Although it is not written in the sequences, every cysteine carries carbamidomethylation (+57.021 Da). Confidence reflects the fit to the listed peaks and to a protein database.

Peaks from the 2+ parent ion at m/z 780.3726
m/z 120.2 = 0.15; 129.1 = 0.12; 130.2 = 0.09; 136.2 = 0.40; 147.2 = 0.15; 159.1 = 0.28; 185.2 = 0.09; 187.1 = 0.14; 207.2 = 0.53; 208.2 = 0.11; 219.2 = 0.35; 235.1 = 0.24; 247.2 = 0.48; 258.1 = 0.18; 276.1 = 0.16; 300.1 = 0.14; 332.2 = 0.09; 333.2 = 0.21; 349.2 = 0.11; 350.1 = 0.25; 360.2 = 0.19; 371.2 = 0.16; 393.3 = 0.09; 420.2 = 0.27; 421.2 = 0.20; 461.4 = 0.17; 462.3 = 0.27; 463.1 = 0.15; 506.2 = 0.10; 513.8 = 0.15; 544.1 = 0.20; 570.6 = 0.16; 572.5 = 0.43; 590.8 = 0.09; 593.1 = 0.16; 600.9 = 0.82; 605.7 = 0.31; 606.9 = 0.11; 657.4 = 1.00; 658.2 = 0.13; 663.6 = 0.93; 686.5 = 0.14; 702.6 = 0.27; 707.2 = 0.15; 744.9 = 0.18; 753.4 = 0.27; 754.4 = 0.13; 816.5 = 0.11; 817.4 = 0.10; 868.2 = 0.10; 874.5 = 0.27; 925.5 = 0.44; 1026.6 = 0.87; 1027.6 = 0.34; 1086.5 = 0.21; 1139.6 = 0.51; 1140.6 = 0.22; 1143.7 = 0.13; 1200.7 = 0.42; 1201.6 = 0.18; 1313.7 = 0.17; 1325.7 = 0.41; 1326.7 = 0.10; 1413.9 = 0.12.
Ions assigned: y1 +K (147.2) | y2 +E (276.1) | y3 +W (462.3) | y5 +YK (753.4) | y7 +GD (925.5) | y8 +T (1026.6) | y8^2+ (513.8) | y9 +I (1139.6) | y9^2+ (570.6) | y10^2+ +A (605.7) | y11 +N[Deamidated] (1325.7) | y11^2+ (663.6) | y12^2+ +Y (744.9) | b2 +AY (235.1) | b3 +N[Deamidated] (350.1) | y1-H2O (129.1) | y2-H2O (258.1) | b3-H2O (332.2) | b3-NH3 (333.2) | a2 (207.2) | a4 (393.3) | a5 (506.2) | immonium Y (136.2) | immonium W (159.1) | y5 isotope (754.4) | y8 isotope (1027.6) | y9 isotope (1140.6) | y11 isotope (1326.7)
Leading candidate: AYN[Deamidated]AITGDYKWEK, confident, 99%
Molecular formula: C72H102N16O23; Precursor mass error: +0.2 ppm; Matched intensity: 50%; Bonds covered: 10 of 12; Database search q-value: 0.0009; Measured neutral mass: 1558.731 Da; Residues the ladder does not order: G7-D8, Y9-K10

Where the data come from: Source organism: Methylorubrum extorquens PA1. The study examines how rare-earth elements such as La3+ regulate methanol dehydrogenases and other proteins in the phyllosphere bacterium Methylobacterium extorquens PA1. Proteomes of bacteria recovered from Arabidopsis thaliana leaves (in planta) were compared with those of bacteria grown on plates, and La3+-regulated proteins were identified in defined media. Proteolysis: trypsin. Precursors were fragmented using HCD; instrument: Orbitrap Fusion. Fragment tolerance: 0.5 m/z.